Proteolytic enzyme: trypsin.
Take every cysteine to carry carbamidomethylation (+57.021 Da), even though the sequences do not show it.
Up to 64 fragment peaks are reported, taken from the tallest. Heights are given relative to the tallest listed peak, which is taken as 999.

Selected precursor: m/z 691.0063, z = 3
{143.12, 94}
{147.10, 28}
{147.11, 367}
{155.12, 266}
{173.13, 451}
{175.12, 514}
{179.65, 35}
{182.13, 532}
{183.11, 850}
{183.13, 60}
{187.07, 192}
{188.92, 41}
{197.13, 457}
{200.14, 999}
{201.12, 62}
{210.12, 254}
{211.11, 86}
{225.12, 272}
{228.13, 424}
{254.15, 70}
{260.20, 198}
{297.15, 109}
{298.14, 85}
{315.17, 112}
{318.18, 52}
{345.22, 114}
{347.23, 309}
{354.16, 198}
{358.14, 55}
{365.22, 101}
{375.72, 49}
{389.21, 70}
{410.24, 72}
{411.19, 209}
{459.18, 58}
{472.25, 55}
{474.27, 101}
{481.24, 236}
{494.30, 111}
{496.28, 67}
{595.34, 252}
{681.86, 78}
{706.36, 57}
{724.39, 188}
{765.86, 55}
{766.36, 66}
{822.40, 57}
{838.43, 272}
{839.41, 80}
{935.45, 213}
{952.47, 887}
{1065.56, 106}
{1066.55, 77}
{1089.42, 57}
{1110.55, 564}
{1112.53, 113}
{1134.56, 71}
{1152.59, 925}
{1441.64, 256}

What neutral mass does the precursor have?
It is 2069.997 Da, since (m/z − 1.00728) × 3 gives that value.

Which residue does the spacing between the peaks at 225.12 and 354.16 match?
That is a gap of 129.04, so it matches glutamate (E) (residue mass 129.04).

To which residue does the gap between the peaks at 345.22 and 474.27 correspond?
A difference of 129.05 is observed; it matches glutamate (E), residue mass 129.04.

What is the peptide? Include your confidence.
[Gln->pyro-Glu]-QIEGISEVRDESDREGIR, probability 99%

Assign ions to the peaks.
175.12	y1
345.22	y3
474.27	y4
481.24	y8++
225.12	b2
354.16	b3
411.19	b4
839.41	b8
1110.55	b10
1441.64	b13
765.86	y13-NH3++
197.13	a2
472.25	internal SEVR
766.36	y13-NH3++ isotope

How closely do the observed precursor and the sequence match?
The calculated value is m/z 691.0065, and the resulting error is -0.3 ppm.

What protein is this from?
DNA gyrase subunit A (gyrA, P48370, Helicobacter pylori), residues 287 to 304.